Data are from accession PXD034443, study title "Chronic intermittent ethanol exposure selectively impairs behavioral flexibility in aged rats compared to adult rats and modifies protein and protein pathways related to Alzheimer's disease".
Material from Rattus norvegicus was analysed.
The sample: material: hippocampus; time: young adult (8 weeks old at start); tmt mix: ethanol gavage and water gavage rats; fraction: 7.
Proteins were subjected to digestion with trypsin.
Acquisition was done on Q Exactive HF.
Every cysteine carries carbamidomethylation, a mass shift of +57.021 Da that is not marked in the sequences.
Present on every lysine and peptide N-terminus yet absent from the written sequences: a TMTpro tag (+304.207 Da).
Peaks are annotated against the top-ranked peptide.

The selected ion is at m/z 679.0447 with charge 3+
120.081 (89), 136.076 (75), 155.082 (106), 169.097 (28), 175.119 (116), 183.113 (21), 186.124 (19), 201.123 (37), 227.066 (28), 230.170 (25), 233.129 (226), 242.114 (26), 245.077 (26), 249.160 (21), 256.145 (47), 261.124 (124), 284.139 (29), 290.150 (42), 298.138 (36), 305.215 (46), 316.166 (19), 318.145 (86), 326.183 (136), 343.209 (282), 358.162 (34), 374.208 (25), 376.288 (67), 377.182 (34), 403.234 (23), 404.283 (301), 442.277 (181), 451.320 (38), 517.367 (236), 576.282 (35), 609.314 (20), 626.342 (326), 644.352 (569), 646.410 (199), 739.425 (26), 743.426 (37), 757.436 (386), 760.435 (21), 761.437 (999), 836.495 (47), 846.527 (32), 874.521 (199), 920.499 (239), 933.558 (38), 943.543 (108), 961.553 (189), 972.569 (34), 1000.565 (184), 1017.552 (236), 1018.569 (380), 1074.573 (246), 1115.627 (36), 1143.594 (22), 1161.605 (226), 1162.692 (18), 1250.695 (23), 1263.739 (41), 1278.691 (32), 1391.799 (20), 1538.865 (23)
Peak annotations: Imm-Y (136.076); int GP (155.082); int PA (169.097); y1 (175.119); int LS-H2O (183.113); int LS (201.123); int ED-H2O (227.066); int PY-CO (233.129); int SGP (242.114); int ED (245.077); int PY (261.124); cleaved tag (305.215); int IW[+15.9949] (316.166); int GPY (318.145); y3-NH3 (326.183); y3 (343.209); int IED (358.162); int PYI (374.208); a1 (376.288); b1 (404.283); y4 (442.277); b2 (517.367); int PYIW[+15.9949] (576.282); y5 (644.352); b3 (646.410); b4-H2O (743.426); y6 (757.436); b4 (761.437); a5 (846.527); b5 (874.521); y7 (920.499); a6 (933.558); b6-H2O (943.543); b6 (961.553); b7-H2O (1000.565); y8 (1017.552); b7 (1018.569); y9 (1074.573); b8 (1115.627); y10-H2O (1143.594); y10 (1161.605); a9 (1250.695); b9 (1278.691)
Putative peptide: VIEDLSGPYIW[+15.9949]VPAR (90%)
Modified residues: oxidation on W11
Molecular formula: C89[13C]7H148N20[15N]2O26
Error: +0.6 ppm
Backbone bonds with an ion: 13 of 14
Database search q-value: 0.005
Neutral mass: 2034.112 Da
Stretches of unproven order: P13-A14